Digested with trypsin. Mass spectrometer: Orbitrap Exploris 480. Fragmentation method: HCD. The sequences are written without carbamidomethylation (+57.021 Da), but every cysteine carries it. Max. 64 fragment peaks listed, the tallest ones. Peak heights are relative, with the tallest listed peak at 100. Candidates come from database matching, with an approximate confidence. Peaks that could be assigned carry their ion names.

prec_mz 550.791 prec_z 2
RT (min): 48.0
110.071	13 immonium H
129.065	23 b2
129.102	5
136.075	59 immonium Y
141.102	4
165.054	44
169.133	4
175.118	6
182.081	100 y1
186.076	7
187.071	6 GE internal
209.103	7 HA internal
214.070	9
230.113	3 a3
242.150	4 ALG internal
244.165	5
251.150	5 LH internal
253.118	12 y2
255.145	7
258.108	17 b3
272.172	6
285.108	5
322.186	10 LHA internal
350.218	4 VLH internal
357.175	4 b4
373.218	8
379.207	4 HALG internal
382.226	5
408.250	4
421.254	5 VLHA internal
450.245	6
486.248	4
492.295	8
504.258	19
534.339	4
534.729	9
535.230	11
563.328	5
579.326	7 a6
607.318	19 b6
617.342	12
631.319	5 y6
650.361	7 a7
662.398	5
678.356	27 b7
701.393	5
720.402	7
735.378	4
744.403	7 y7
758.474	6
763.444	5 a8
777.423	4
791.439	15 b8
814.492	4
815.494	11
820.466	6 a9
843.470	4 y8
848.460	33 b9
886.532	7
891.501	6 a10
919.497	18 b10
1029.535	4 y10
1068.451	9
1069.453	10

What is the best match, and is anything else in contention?
AGEVLHALGAY
ID confidence: high

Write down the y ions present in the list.
y1, y2, y6, y7, y8 and y10.

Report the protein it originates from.
Jacalin-type lectin domain-containing protein (HID58_043530, A0ABQ8BHS9, Brassica napus), residues 290 to 300; the same sequence is also encoded elsewhere (other genes: 5).

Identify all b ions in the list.
b2, b3, b4, b6, b7, b8, b9 and b10.

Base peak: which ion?
Ion y1 is the peak at m/z 182.081: the last residue (Y), charge 1+.